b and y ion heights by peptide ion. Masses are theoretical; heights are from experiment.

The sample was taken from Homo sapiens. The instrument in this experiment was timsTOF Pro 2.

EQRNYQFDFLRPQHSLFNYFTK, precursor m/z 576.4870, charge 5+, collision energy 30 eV
248.1605	30% = y2
346.1616	60% = b5^2
395.2289	48% = y3
410.2054	51% = y6^2
414.2096	33% = b3
466.7475	38% = y7^2
510.2635	22% = y8^2
528.2525	72% = b4
558.2922	46% = y4
578.7929	44% = y9^2
671.3148	68% = b10^2
672.3351	59% = y5
691.3158	61% = b5
691.3486	21% = y11^2
749.3653	18% = b11^2
769.3992	35% = y12^2
797.8917	25% = b12^2
819.3744	37% = b6
819.4036	68% = y6
825.9412	100% = y13^2
861.9210	45% = b13^2
899.4754	23% = y14^2
932.4876	19% = y7
956.9888	51% = y15^2
1019.5197	28% = y8
1030.5084	50% = b16^2
1030.5231	39% = y16^2

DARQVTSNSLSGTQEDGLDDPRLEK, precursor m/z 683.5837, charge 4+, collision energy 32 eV
321.7003	49% = y5^2
336.1772	30% = b6^2
343.1725	24% = b3
389.2395	24% = y3
436.7147	32% = b8^2
436.7273	31% = y7^2
471.2310	22% = b4
480.2307	51% = b9^2
521.7800	100% = y9^2
570.2994	32% = b5
580.2888	50% = b11^2
642.3933	73% = y5
643.8148	63% = y11^2
671.3471	31% = b6
707.8441	46% = y12^2
758.3679	39% = y13^2
758.3792	32% = b7
786.8787	50% = y14^2
787.8739	40% = b15^2
830.3947	86% = y15^2
872.4221	27% = b8
872.4472	13% = y7
886.9367	16% = y16^2
930.4401	38% = b18^2
930.4527	34% = y17^2
959.4541	45% = b9
987.9536	35% = b19^2
1030.9902	41% = y19^2
1042.5527	36% = y9
1072.5382	27% = b10
1157.5797	28% = y10
1286.6223	19% = y11

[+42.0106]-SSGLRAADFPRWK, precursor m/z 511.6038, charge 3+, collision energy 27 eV
333.1921	8% = y2
367.2108	52% = y5^2
489.2932	13% = y3
586.3460	30% = y4
600.8096	17% = b11^2
630.3540	25% = y10^2
658.8647	13% = y11^2
685.3628	24% = b7
693.8493	16% = b12^2
702.3807	100% = y12^2
733.4144	15% = y5
800.3897	19% = b8
848.4413	21% = y6
990.5156	24% = y8